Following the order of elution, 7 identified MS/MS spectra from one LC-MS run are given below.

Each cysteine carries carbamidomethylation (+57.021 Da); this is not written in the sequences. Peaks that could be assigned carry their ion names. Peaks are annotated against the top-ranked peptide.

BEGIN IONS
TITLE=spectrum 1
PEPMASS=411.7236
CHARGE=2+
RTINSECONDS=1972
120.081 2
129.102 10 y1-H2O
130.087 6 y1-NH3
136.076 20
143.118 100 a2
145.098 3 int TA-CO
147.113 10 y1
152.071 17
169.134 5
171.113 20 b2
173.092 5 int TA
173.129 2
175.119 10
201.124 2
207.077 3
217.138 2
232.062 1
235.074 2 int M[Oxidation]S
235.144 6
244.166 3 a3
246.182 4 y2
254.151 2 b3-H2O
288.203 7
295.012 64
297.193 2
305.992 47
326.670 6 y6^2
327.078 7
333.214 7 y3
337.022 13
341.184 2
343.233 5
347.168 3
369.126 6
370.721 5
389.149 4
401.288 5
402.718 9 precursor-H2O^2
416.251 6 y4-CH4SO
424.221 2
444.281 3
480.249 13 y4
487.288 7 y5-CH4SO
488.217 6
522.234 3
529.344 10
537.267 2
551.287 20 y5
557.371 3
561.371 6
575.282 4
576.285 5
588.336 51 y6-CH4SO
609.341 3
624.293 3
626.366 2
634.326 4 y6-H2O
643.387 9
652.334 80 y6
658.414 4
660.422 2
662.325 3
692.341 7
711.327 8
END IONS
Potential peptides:
1. GITAM[Oxidation]SVK (confident)
Chemical formula: C34H63N9O12S | Order not shown by the fragments: G1-I2

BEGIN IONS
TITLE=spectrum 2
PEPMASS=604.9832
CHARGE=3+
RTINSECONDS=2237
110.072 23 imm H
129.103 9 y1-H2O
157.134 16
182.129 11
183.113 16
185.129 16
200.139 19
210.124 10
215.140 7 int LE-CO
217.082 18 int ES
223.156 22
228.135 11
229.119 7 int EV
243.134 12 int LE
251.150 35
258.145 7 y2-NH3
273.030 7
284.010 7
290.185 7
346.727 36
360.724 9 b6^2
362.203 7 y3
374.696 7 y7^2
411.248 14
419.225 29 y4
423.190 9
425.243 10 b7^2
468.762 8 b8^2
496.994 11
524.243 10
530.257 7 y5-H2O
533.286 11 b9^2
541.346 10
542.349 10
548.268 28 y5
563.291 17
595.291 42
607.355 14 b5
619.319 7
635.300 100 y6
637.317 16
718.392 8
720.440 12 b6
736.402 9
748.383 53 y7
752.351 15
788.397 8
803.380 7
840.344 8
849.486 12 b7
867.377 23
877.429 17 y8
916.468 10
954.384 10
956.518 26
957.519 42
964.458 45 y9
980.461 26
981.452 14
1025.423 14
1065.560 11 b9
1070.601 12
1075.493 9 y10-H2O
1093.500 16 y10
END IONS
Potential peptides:
1. HKLEVLESQ[Deamidated]LSEGSQK (fairly confident)
Chemical formula: C77H129N21O29 | Order not shown by the fragments: H1-V5, S14-K16

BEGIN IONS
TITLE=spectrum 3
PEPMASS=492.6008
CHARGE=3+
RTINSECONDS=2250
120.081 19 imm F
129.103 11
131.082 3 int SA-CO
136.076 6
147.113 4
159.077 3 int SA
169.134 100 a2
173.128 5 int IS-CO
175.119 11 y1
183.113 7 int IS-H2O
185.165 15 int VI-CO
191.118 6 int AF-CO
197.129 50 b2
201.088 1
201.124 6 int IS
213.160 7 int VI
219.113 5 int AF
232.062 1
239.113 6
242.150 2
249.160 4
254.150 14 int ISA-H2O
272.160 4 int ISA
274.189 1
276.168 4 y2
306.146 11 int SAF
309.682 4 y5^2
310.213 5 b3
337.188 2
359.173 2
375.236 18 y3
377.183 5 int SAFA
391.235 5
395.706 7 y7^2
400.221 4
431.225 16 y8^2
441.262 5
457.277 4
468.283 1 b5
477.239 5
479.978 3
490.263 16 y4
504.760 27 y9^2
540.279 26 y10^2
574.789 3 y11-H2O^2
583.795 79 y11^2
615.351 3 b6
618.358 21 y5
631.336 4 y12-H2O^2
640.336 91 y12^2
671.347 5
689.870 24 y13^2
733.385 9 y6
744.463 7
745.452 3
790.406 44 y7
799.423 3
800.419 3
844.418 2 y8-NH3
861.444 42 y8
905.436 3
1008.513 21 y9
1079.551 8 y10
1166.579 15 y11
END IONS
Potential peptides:
1. PVISAFAGDKDVTR (confident)
Chemical formula: C65H106N18O21 | Order not shown by the fragments: none

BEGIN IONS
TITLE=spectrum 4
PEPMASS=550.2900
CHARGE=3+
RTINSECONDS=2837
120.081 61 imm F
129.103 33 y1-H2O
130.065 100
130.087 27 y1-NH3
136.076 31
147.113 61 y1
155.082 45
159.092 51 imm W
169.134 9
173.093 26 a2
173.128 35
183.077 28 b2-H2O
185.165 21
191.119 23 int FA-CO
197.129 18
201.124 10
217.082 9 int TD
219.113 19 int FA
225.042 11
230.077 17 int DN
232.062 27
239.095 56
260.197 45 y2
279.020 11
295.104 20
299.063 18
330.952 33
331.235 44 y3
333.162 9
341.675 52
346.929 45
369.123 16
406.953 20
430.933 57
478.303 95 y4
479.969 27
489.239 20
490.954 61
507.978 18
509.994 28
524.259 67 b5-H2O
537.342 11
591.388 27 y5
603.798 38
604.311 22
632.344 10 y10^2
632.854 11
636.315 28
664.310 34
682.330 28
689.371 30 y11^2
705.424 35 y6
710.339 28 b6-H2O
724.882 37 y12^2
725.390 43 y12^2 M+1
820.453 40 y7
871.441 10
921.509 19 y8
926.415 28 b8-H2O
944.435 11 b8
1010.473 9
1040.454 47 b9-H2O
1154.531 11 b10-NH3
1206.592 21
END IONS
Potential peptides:
1. EAANRWTDNIFAIK (fairly confident)
Chemical formula: C74H113N21O22 | Order not shown by the fragments: E1-A2, R5-W6

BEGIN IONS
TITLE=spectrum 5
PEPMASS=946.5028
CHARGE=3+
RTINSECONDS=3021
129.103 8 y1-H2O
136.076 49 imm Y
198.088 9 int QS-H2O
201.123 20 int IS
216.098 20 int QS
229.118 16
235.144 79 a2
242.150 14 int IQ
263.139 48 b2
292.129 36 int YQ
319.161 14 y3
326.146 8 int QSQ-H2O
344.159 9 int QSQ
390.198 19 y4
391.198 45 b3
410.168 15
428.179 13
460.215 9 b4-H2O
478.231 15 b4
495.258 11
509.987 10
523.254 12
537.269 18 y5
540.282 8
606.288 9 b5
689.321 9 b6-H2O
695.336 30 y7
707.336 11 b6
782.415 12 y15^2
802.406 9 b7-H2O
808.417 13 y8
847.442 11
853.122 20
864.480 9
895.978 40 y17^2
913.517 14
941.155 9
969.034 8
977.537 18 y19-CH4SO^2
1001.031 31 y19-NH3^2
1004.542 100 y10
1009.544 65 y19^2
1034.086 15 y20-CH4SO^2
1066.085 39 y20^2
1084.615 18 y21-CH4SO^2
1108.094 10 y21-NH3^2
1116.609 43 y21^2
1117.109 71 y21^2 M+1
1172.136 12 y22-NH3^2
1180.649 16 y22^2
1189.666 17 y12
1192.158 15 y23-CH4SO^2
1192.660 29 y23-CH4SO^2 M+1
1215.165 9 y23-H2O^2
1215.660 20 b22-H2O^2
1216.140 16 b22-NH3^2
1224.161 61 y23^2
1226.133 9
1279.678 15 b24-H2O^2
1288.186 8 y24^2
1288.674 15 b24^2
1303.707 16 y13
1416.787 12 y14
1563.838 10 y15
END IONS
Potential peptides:
1. VYQSQTIQVNLM[Oxidation]LNGKPVISAFAGDK (confident)
Chemical formula: C126H205N33O39S | Order not shown by the fragments: V1-Y2, Q8-V9, N10-L11, G15-K16, P17-V18, S20-A21, D25-K26

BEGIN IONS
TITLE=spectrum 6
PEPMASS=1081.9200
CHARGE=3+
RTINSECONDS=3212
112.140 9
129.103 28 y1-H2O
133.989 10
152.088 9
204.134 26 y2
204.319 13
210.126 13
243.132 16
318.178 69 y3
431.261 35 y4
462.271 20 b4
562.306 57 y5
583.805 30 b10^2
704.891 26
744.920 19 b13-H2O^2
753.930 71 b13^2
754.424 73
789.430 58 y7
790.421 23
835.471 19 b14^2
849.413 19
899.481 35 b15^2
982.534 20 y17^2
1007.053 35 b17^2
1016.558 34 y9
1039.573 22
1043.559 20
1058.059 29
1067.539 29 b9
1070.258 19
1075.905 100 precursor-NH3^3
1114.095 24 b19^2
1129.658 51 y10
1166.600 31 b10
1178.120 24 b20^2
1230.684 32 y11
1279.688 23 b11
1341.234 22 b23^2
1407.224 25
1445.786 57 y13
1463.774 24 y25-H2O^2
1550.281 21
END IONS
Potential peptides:
1. KGIYSFSFHVIKVYQSQTIQVNLMLNGK as its M+1 isotope (fairly confident)
Chemical formula: C150H236N38O40S | Order not shown by the fragments: K1-Y4, S5-H9, K12-V13, S16-Q17, N22-L23, G27-K28

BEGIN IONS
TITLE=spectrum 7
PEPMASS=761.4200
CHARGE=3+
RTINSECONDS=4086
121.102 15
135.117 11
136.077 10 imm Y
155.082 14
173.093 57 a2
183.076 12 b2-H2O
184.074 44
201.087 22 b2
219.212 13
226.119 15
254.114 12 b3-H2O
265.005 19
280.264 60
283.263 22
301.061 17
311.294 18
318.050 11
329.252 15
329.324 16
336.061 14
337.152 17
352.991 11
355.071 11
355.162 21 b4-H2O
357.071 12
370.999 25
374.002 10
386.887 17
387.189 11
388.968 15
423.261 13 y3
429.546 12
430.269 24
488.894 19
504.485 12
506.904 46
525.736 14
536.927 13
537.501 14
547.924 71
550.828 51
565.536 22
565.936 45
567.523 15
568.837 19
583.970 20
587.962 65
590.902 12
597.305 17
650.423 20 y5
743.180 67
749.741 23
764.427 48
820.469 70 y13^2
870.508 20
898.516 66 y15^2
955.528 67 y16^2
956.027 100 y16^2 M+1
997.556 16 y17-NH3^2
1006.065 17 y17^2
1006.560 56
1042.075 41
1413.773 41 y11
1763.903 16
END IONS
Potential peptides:
1. EAATNGVLLYLDKEDKVYLK (fairly confident)
Chemical formula: C104H168N24O33 | Order not shown by the fragments: E1-A2, G6-V7, Y10-D15, K16-V17, Y18-K20

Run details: Species: Homo sapiens. The proteins were cleaved with trypsin. Tandem mass spectra were obtained by HCD.